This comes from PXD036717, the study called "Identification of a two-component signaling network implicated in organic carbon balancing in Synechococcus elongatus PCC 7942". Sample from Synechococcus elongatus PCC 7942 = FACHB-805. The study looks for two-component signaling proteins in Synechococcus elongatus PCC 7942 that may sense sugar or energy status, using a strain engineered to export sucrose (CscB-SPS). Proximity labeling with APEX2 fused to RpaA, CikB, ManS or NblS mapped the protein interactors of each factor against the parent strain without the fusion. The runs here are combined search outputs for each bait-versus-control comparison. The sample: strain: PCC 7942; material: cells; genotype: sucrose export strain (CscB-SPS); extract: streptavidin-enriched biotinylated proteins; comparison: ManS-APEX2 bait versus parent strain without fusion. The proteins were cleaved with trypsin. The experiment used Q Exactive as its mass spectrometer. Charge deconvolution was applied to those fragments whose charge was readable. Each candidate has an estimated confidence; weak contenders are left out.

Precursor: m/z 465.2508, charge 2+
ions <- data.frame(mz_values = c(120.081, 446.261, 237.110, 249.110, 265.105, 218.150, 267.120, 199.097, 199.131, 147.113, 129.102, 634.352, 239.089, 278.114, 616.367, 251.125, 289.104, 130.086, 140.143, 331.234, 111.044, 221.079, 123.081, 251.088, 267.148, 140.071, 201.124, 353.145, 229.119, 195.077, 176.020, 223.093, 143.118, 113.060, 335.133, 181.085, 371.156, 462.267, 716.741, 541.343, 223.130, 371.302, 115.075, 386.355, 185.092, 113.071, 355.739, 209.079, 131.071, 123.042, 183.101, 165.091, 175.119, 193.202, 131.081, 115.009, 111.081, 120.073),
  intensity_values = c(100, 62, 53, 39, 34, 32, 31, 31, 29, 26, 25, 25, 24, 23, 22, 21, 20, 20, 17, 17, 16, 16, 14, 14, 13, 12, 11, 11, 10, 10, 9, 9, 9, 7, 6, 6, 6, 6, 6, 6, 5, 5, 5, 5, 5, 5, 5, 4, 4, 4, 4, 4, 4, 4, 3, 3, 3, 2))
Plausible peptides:
1. (-17.03)-QTTGIDLAK (99%)
Formula: C40H68N10O15
Precursor mass error: +0.5 ppm
Explained intensity: 27%
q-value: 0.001
Protein: Band 7 protein (SEA0027, Q54704)
Residues: 393-401
Measured neutral mass: 928.487 Da
Stretches of unproven order: Q1-T3
Peak assignments: 147.113 y1, 218.150 y2, 331.234 y3, 446.261 y4, 616.367 y6, 371.156 b4, 129.102 y1-H2O, 130.086 y1-NH3, 201.124 y2-NH3, 195.077 b2-H2O, 353.145 b4-H2O, 185.092 a2